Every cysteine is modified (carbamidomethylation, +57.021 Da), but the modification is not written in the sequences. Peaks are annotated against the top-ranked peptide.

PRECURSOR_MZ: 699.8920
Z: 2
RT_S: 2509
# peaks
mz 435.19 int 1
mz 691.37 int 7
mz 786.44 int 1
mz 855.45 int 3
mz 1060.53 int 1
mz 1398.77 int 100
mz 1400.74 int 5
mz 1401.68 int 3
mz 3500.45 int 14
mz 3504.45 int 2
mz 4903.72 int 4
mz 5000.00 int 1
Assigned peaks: y7 (786.44) | b7 (855.45) | prec-NH3++ (691.37) | prec (1398.77)
Assignment: RDEVIIEQAIGR (60%)

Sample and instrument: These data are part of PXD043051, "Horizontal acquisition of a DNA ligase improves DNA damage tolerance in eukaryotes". The sample comes from Adineta vaga. Sample conditions: material: whole animal soluble protein extract. Enzymatic digestion was performed using trypsin. Acquisition was done on timsTOF Pro.